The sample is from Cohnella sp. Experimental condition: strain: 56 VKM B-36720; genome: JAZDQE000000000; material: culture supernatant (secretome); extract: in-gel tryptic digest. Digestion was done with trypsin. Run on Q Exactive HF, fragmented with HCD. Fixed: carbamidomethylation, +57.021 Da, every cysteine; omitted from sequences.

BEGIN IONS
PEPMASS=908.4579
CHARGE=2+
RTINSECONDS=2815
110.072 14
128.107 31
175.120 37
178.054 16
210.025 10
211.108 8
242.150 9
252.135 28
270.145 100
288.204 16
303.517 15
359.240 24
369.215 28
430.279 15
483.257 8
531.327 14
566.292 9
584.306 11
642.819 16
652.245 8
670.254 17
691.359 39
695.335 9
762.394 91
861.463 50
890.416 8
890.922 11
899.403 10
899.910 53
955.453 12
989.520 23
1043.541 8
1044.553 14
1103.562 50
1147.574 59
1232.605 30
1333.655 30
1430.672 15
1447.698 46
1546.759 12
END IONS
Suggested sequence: [Acetyl]-INVNTENQVACTAAIR
Reliability: medium, 80%
Next best: -
Neutral mass: 1814.901 Da
Peaks accounted for:
128.107	a1+
175.120	y1+
242.150	a2+
252.135	b2-H2O+
270.145	b2+
288.204	y2+
359.240	y3+
369.215	b3+
430.279	y4+
483.257	b4+
531.327	y5+
566.292	b5-H2O+
584.306	b5+
691.359	y6+
695.335	b6-H2O+
762.394	y7+
861.463	y8+
955.453	b8+
989.520	y9+
1103.562	y10+
1232.605	y11+
1333.655	y12+
1430.672	y13-NH3+
1447.698	y13+
1546.759	y14+